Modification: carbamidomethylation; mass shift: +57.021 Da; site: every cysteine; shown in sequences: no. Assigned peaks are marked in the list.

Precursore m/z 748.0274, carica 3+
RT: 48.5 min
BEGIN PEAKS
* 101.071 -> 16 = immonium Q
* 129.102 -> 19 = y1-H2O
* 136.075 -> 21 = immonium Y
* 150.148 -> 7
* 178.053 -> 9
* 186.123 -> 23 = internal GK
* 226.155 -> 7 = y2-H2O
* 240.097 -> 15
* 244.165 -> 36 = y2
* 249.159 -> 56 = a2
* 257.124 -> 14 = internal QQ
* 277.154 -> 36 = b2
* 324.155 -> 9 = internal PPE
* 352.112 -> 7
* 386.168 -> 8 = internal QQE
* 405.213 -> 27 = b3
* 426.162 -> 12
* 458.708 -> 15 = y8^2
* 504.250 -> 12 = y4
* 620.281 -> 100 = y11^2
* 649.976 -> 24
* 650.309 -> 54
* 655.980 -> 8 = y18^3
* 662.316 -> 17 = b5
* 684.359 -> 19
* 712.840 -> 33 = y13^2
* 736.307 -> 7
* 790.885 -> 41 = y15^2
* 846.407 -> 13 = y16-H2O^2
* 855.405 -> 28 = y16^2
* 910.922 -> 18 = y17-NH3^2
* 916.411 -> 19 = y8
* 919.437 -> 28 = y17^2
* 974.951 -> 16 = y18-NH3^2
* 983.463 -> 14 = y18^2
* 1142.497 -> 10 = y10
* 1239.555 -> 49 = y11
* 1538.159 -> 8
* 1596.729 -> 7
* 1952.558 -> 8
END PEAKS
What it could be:
  YLQQEGVGKPPEPAEDMEPK | 99%
Modifications: none | Formula: C98H152N24O34S | Calculated monoisotopic mass: 2241.0623 Da | Error: -0.9 ppm | Cleavages seen: 10 of 19 | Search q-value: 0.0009 | Source protein: Trans-golgi network protein 2 (TGOLN2, A0A3Q2KP35) | Location: 276-295 | Taxon: Equus caballus | Observed mass: 2241.060 Da | Specificity: one end was not made by the enzyme | Residues the ladder does not order: Y1-L2, G6-V7, G8-K9, P11-E12, P13-D16, M17-E18, P19-K20

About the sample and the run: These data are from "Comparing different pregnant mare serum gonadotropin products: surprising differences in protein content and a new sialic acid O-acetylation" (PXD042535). Origin (species): Equus caballus. Experimental condition: material: pregnant mare serum gonadotropin product; product: company C. Enzyme: trypsin. MS/MS acquired on Q Exactive.